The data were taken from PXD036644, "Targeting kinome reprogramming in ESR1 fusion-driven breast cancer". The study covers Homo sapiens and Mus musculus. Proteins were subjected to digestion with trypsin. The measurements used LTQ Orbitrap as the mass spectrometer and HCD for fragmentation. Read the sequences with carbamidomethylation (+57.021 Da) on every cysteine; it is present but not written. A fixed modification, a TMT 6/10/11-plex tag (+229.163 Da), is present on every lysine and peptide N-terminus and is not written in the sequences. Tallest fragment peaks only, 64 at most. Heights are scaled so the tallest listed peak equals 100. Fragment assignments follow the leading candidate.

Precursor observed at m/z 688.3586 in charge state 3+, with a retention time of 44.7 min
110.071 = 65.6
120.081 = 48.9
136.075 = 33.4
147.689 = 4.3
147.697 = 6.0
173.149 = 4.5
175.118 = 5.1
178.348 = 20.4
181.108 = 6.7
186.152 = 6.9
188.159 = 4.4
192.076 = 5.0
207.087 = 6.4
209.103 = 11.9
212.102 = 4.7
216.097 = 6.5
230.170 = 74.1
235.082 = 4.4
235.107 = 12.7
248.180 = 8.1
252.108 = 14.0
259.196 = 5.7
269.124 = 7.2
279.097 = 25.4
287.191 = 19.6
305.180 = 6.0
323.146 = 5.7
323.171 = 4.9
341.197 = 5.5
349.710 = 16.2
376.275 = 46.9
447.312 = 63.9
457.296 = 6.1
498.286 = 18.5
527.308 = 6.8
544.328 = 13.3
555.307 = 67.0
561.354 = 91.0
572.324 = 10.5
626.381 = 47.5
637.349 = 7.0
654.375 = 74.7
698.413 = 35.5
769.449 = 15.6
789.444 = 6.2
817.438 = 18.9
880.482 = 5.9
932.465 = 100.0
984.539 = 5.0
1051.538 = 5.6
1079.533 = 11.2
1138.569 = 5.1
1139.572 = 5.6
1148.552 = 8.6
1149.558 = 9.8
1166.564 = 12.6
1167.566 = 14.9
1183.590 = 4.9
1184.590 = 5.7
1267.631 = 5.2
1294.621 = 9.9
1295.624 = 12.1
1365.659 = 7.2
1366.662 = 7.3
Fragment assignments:
110.071 → imm(H)
120.081 → imm(F)
136.075 → imm(Y)
181.108 → AH-28 internal
209.103 → AH internal
212.102 → PN internal
216.097 → SQ internal
230.170 → cleaved tag
235.107 → FS internal
252.108 → HN internal
259.196 → a(1)
269.124 → PNG internal
279.097 → YD internal
287.191 → b(1)
323.146 → AHN internal
341.197 → y(4)-17^2+
349.710 → y(4)^2+
376.275 → y(1)
447.312 → y(2)
498.286 → b(3)
544.328 → y(3)-17
555.307 → b(4)
561.354 → y(3)
626.381 → a(5)
637.349 → b(5)-17
654.375 → b(5)
698.413 → y(4)
769.449 → y(5)
789.444 → a(6)
817.438 → b(6)
880.482 → y(6)-17
932.465 → b(7)
984.539 → y(7)
1051.538 → a(8)
1079.533 → b(8)
1138.569 → a(9)
1139.572 → a(9) M+1
1148.552 → b(9)-18
1149.558 → b(9)-18 M+1
1166.564 → b(9)
1167.566 → b(9) M+1
1294.621 → b(10)
1295.624 → b(10) M+1
1365.659 → b(11)
1366.662 → b(11) M+1
Proposed peptides:
1) GPNGVYDFSQAHNAK	very strong
Modified residues: only the fixed ones | Matched intensity: 90% | Backbone bonds with an ion: 13 of 14 | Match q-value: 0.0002 | Source protein: Melanoma-associated antigen D1 (MAGED1, Q9Y5V3) | Protein positions: 87-101 | Organism: Homo sapiens | Neutral mass: 2062.054 Da | Order taken from the database: P2-N3